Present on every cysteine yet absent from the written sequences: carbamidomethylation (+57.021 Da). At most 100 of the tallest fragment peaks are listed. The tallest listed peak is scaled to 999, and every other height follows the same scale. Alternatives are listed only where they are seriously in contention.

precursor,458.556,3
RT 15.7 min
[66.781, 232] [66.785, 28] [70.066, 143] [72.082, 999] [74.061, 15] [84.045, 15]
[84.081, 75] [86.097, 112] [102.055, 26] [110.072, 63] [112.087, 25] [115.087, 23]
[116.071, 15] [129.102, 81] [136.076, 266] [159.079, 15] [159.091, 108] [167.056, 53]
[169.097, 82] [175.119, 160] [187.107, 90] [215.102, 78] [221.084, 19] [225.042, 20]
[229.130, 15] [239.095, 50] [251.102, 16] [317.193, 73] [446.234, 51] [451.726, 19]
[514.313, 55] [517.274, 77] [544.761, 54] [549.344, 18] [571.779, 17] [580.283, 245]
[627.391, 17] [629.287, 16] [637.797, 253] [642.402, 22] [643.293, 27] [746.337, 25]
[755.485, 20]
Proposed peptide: VDAWRNDAEAAR
Confidence: almost certain, 99%
Formula: C57H88N20O20 | Theoretical neutral mass: 1372.6484 Da | Bond coverage: 9 of 11 | Protein match: Isoleucine--tRNA ligase (ileS, Q9AAA5) | Species: Caulobacter vibrioides | Neutral mass: 1372.646 Da
Fragment annotation: 72.08 imm. V, 84.05 imm. E-H2O, 102.06 imm. E, 112.09 imm. R-NH3, 159.09 imm. W, 175.12 y1, 187.11 a2, 215.10 b2, 229.13 y2-NH3, 317.19 y3, 446.23 y4, 451.73 y8^2+, 517.27 y5, 544.76 y9^2+, 580.28 y10^2+, 629.29 y11-NH3^2+, 637.80 y11^2+, 746.34 y7

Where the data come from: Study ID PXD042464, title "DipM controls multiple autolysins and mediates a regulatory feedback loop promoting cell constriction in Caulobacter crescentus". This sample is of Caulobacter vibrioides origin. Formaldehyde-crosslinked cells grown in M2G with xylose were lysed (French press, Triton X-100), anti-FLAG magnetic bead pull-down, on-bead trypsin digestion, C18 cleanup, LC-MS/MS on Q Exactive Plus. Sample conditions: strain: NA1000 derivative; material: cells; extract: anti-FLAG co-immunoprecipitation after formaldehyde crosslinking. Proteins were subjected to digestion with trypsin. The fragmentation method was HCD, and the measurements were made on Q Exactive Plus.